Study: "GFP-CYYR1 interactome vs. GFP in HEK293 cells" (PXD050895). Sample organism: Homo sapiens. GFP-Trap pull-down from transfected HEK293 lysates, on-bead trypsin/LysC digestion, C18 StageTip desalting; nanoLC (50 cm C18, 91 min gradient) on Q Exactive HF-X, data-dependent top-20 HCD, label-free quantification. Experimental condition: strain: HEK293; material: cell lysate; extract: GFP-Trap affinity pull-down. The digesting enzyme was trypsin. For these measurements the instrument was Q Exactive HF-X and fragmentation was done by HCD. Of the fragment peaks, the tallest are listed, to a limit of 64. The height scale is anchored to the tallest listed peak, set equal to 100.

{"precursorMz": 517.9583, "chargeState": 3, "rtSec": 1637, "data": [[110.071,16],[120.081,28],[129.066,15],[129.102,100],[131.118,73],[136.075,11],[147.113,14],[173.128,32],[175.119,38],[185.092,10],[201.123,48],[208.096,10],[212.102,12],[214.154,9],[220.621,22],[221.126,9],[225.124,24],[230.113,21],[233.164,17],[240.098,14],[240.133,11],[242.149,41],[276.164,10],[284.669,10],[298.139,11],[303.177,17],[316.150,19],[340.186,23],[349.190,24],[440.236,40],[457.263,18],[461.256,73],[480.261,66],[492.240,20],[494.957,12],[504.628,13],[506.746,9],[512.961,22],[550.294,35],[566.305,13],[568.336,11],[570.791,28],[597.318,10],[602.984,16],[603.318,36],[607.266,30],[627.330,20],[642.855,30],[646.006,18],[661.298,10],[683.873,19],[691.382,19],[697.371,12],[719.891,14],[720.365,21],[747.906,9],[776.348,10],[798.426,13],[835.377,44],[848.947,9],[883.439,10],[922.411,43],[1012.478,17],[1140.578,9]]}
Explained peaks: 175.119 is y1, 457.263 is y8^2, 550.294 is y10^2, 642.855 is y12^2, 691.382 is y13^2, 461.256 is y13^3, 719.891 is y14^2, 480.261 is y14^3
Peptide candidates: {"LGPGKGEVRPELGSR": "high"}
Modifications: none
Calculated mass: 1550.8529 Da
Explained intensity: 20%
Cleavages seen: 6 of 14
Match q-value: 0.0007
Protein: Multifunctional protein CAD (CAD, P27708)
Species: Homo sapiens
Residues the ladder does not order: G4-K5, G6-E7, V8-S14
Apparently also in the isolation window: LQQTTQLIKEADEKHQR, charge 4, m/z 517.28; its peaks: 242.149 is b2, 303.177 is y2, 440.236 is y3, 568.336 is y4, 697.371 is y5, 883.439 is y7, 1012.478 is y8, 1140.578 is y9